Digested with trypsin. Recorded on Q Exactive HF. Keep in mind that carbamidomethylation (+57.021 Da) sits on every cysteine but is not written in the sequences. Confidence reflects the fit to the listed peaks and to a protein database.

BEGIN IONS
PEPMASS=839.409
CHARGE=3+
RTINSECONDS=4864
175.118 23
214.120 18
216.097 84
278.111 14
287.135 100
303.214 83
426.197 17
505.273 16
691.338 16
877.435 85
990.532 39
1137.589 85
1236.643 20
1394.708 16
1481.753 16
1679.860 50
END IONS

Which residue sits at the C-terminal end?
Arginine [R].

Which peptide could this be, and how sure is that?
{"SQAAAYGGMPTSGTVFISVADSDKR": "99%"}

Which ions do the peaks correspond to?
175.118 y1 +R, 303.214 y2 +K, 505.273 y4 +SD, 691.338 y6 +AD, 877.435 y8 +SV, 990.532 y9 +I, 1137.589 y10 +F, 1236.643 y11 +V, 1394.708 y13 +GT, 1481.753 y14 +S, 1679.860 y16 +PT, 216.097 b2 +SQ, 287.135 b3 +A, 214.120 internal-AAA, 278.111 internal-YGG

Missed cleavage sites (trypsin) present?
After K24; 1 in total.

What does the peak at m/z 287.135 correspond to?
Identity of m/z 287.135: b3 - the first 3 residues (SQA), charge 1+.

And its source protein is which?
Carbamoyl phosphate synthase large chain (carB, A0AAJ5VEA5, Microbacterium maritypicum), residues 945 to 969.